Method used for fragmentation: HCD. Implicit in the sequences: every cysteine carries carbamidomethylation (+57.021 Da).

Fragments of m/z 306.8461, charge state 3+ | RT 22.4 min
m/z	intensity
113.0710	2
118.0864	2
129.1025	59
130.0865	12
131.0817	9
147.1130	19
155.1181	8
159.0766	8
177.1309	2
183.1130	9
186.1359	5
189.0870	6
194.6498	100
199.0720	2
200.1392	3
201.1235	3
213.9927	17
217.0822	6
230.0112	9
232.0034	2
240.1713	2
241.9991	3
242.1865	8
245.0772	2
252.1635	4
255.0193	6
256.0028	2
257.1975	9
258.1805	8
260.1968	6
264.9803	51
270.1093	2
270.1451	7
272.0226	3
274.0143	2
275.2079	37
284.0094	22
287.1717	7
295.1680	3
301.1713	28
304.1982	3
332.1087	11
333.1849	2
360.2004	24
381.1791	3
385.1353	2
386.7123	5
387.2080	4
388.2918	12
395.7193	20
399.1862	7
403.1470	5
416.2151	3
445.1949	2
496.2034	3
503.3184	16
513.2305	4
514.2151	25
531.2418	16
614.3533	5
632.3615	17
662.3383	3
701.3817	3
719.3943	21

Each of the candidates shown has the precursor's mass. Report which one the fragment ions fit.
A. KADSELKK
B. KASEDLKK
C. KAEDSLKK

KASEDLKK, listed as B.

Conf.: very strong, 99%
Annotated peaks: 194.6498 y3²⁺ | 129.1025 y1-H2O | 275.2079 y2 | 301.1713 precursor-NH3³⁺ | 514.2151 b5-NH3 | 360.2004 y6²⁺ | 719.3943 y6 | 395.7193 y7²⁺ | 147.1130 y1 | 632.3615 y5 | 503.3184 y4 | 531.2418 b5 | 388.2918 y3 | 130.0865 y1-NH3 | 332.1087 int. SED | 183.1130 b2-NH3 | 257.1975 y2-H2O | 131.0817 int. AS-CO | 159.0766 int. AS | 258.1805 y2-NH3 | 242.1865 int. LK | 287.1717 b3 | 399.1862 b4-NH3 | 270.1451 b3-NH3 | 217.0822 int. SE | 189.0870 int. SE-CO | 386.7123 b7²⁺ | 186.1359 y3-NH3²⁺ | 403.1470 int. ASED | 614.3533 y5-H2O | 387.2080 y7-NH3²⁺ | 252.1635 y4²⁺ | 513.2305 b5-H2O | 701.3817 y6-H2O | 200.1392 b2 | 416.2151 b4 | 245.0772 int. ED | 445.1949 int. SEDL | 199.0720 int. SE-H2O